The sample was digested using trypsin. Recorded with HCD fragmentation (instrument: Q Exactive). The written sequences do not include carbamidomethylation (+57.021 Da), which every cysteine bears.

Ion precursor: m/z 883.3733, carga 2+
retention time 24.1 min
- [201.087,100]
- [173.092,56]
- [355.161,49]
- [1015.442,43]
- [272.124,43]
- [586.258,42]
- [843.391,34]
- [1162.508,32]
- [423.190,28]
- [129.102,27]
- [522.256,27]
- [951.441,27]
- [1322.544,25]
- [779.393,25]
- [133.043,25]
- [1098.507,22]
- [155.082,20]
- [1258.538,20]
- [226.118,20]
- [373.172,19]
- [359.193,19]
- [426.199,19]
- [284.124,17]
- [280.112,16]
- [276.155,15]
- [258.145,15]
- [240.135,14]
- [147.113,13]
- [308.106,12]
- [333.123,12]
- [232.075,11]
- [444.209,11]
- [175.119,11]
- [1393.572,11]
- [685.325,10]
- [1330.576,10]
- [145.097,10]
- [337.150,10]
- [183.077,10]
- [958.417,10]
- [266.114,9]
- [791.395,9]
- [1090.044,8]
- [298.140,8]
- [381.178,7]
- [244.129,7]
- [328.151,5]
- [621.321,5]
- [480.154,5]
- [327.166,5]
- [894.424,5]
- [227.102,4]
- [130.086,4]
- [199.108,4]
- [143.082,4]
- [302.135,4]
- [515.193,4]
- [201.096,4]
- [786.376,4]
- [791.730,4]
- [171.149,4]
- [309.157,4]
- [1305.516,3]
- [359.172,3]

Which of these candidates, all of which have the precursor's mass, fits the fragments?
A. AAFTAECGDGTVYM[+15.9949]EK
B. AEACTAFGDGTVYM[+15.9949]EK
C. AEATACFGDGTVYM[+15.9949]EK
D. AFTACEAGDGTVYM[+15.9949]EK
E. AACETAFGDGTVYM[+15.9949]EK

It's C: AEATACFGDGTVYM[+15.9949]EK. Matched b and y ions: 10 for A, 12 for B, 16 for C, 9 for D and 11 for E.

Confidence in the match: 99%
Fragment matches: 129.102 is y(1)-H2O; 130.086 is y(1)-NH3; 133.043 is C(cam) immonium; 147.113 is y(1); 173.092 is a(2); 183.077 is b(2)-H2O; 201.087 is b(2); 232.075 is internal AC; 244.129 is a(3); 258.145 is y(2)-H2O; 272.124 is b(3); 276.155 is y(2); 280.112 is internal CF-CO; 284.124 is internal EAT-H2O; 302.135 is internal EAT; 308.106 is internal CF; 333.123 is internal TAC; 355.161 is b(4)-H2O; 359.193 is y(3)-CH4SO; 373.172 is b(4); 423.190 is y(3); 426.199 is b(5)-H2O; 444.209 is b(5); 480.154 is internal CFGD; 522.256 is y(4)-CH4SO; 586.258 is y(4); 621.321 is y(5)-CH4SO; 685.325 is y(5); 779.393 is y(7)-CH4SO; 786.376 is y(6); 843.391 is y(7); 894.424 is y(8)-CH4SO; 951.441 is y(9)-CH4SO; 958.417 is y(8); 1015.442 is y(9); 1098.507 is y(10)-CH4SO; 1162.508 is y(10); 1258.538 is y(11)-CH4SO; 1305.516 is y(11)-NH3; 1322.544 is y(11); 1393.572 is y(12)